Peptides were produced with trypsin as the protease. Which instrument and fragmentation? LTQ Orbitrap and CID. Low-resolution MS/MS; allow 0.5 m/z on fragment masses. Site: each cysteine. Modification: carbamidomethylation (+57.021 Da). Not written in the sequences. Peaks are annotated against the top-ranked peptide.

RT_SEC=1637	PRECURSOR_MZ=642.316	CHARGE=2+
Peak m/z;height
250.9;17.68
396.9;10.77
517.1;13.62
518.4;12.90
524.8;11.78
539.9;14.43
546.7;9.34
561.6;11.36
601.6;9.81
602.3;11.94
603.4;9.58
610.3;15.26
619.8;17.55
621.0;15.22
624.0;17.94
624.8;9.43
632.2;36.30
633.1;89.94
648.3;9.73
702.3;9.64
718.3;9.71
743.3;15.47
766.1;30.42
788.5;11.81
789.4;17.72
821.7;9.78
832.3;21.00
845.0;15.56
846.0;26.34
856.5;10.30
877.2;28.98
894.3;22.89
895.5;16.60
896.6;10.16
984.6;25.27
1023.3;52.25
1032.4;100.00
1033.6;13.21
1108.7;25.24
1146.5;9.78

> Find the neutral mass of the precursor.
1282.617 Da, i.e. (m/z − 1.00728) × 2.

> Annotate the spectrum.
894.3 y7
1023.3 y8 +E
602.3 y5-NH3
648.3 b5-NH3
766.1 y6 or b6
633.1 precursor-H2O++

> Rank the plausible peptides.
M(+15.99)IEQFTELEK (prob. 0.99)

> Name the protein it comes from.
GMP synthase [glutamine-hydrolyzing] (guaA, A0A2T5IMV0), residues 1 to 10.